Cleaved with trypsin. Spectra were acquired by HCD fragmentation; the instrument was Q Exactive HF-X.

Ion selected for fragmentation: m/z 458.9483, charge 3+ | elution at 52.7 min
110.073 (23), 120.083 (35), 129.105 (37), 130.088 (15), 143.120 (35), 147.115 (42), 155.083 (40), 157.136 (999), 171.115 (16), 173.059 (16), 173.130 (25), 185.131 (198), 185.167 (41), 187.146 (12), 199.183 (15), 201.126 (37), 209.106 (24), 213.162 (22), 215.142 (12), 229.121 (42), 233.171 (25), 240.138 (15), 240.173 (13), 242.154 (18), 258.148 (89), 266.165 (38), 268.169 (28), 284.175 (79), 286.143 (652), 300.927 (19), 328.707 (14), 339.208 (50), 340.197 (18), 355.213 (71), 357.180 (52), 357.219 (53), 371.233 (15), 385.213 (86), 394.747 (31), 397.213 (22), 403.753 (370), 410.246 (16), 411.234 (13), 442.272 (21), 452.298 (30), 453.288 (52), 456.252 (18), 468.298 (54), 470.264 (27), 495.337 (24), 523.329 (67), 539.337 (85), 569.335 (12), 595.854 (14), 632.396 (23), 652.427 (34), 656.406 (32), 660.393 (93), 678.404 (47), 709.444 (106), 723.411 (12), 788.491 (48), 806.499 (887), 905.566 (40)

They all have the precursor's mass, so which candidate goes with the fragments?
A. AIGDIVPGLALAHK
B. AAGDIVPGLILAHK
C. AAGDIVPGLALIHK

The peptide is AIGDIVPGLALAHK (A). Counting the matched b and y ions gives 18 for A, 4 for B and 2 for C.

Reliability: near certain, 99%
Explained peaks: a2 at 157.136, y8 at 806.499, internal IGD at 286.143, y8 2+ at 403.753, b2 at 185.131, y7 at 709.444, internal GDIV at 385.213, y5 at 539.337, y2 at 284.175, y3 at 355.213, internal PGLALA at 523.329, y4 at 468.298, y9 2+ at 453.288, b4 at 357.180, internal PGLA at 339.208, internal DI at 229.121, y1 at 147.115, internal IV-CO at 185.167, internal PG at 155.083, y9 at 905.566, y2-H2O at 266.165, internal DI-CO at 201.126, y1-H2O at 129.105, internal IG-CO at 143.120, y6 at 652.427, internal PGL at 268.169, b5 at 470.264, internal AH at 209.106, imm. H at 110.073, internal IV at 213.162, a5 at 442.272, b3 at 242.154, internal GD at 173.059, internal IG at 171.115, y1-NH3 at 130.088, y12 2+ at 595.854, b8 at 723.411, b6 at 569.335